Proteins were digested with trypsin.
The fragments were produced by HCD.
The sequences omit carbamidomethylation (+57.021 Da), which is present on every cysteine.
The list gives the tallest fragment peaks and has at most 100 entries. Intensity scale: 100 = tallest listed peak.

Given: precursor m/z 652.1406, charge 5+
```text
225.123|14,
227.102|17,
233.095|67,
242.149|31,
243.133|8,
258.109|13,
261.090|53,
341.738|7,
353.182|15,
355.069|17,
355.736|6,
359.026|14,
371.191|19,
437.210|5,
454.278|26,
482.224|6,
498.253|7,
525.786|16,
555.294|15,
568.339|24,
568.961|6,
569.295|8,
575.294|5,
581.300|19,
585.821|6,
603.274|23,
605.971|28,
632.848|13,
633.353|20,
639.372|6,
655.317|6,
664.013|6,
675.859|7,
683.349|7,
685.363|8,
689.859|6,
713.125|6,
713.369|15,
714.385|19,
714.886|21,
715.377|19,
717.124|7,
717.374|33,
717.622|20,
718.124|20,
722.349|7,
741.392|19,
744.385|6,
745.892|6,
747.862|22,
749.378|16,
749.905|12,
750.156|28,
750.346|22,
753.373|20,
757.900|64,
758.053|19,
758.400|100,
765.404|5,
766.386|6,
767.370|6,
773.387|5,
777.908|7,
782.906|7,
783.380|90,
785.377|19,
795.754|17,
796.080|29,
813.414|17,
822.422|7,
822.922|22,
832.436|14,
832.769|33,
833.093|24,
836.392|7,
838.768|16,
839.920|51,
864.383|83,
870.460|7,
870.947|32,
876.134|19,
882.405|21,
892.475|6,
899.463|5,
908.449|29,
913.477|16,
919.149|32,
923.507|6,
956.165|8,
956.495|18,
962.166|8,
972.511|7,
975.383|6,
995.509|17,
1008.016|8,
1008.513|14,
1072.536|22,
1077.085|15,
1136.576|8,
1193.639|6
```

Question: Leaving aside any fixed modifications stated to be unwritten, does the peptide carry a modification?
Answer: None.

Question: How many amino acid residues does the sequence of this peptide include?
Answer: The peptide has 27 residues.

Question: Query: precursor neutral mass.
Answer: From (m/z − 1.00728) × 5 we get 3255.667 Da.

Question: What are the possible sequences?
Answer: MELQEIQLKEAKHIAEEADRKYEEVAR (confidence 99%)

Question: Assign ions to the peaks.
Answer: 233.095 (a(2)+) | 261.090 (b(2)+) | 353.182 (int(ELQ-H2O)) | 371.191 (int(ELQ)) | 525.786 (y(8)++) | 605.971 (y(15)+++) | 747.862 (y(12)++) | 758.053 (y(19)+++) | 783.380 (y(13)++) | 795.754 (y(20)+++) | 839.920 (y(14)++) | 876.134 (y(22)+++) | 908.449 (y(15)++) | 919.149 (y(23)+++) | 1008.016 (y(17)++) | 1008.513 (y(17)++ isotope) | 1072.536 (y(18)++) | 1136.576 (y(19)++)